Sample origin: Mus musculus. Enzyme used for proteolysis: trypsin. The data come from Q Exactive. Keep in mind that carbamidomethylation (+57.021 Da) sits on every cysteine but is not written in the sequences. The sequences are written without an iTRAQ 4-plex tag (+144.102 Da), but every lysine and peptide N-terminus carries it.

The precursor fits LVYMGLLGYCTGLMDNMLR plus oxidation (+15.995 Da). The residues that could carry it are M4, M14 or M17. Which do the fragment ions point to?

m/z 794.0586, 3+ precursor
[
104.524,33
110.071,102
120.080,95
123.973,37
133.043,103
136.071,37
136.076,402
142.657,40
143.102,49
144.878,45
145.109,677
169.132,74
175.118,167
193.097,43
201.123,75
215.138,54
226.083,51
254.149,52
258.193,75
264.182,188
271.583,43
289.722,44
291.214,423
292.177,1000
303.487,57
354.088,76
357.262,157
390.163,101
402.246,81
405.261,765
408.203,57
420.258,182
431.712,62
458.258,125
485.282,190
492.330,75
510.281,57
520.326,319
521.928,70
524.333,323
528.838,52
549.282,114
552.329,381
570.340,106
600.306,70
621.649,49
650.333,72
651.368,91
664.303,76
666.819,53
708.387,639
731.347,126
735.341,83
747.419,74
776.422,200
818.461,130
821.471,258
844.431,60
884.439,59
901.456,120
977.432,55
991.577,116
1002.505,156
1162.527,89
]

Site assignment: M17 (LVYMGLLGYCTGLMDNM[Oxidation]LR). Checked against y4 at 549.282 and y5 at 664.303: M17 fits, no fit for M14. Supporting ion data: b5 at 708.387, b6 at 821.471 and b8 at 991.577. Fit: M17, not M4.

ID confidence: 98%
Marked peaks:
- 175.118: y1
- 549.282: y4
- 664.303: y5
- 258.193: b1
- 357.262: b2
- 520.326: b3
- 651.368: b4
- 708.387: b5
- 821.471: b6
- 991.577: b8
- 485.282: y4-CH4SO
- 600.306: y5-CH4SO
- 731.347: y6-CH4SO
- 844.431: y7-CH4SO
- 901.456: y8-CH4SO
- 1002.505: y9-CH4SO
- 1162.527: y10-CH4SO
- 492.330: a3
- 133.043: imm C(cam)
- 136.076: imm Y
- 145.109: tag ion